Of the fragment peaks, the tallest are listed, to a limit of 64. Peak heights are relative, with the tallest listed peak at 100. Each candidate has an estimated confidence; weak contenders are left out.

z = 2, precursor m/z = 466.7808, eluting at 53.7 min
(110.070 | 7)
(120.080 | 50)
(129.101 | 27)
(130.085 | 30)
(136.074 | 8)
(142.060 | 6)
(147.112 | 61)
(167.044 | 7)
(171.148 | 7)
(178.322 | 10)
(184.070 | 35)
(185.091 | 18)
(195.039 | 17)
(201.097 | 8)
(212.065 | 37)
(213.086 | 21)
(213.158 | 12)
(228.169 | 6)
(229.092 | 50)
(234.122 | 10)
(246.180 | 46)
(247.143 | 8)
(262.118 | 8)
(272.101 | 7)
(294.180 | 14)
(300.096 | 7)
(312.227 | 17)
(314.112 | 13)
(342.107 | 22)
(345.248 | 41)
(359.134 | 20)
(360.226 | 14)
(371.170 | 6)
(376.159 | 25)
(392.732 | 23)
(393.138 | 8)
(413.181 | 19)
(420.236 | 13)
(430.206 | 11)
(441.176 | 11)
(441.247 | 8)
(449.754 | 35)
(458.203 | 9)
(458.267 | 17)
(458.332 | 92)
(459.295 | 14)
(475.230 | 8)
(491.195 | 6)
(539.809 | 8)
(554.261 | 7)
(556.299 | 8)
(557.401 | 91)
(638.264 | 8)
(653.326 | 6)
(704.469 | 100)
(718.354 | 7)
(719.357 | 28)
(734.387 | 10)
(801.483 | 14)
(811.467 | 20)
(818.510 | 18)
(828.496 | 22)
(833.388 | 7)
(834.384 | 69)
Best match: NNFVIVVK
P(correct): 99%
Molecular formula: C44H73N11O11 | Theoretical neutral mass: 931.5491 Da | Precursor mass error: -2.2 ppm | Residues whose order the peaks leave open: none
Annotation: 704.469: y6 | 458.332: y4 | 557.401: y5 | 147.112: y1 | 120.080: immonium F | 229.092: b2 | 246.180: y2 | 345.248: y3 | 212.065: b2-NH3 | 130.085: y1-NH3 | 129.101: y1-H2O | 376.159: b3 | 359.134: b3-NH3 | 818.510: y7 | 458.267: p-NH3 2+ | 312.227: internal-VIV | 801.483: y7-NH3 | 360.226: internal-FVI | 459.295: internal-FVIV | 213.158: internal-VI | 234.122: internal-NF-CO | 458.203: b4-NH3 | 247.143: internal-FV | 201.097: a2 | 475.230: b4 | 262.118: internal-NF | 228.169: y2-H2O

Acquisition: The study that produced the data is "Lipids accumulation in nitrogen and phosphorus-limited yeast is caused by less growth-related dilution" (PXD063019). Organisms in this study: Yarrowia lipolytica and Rhodotorula toruloides. Proteins were cut into peptides with trypsin. Dissociation method: HCD.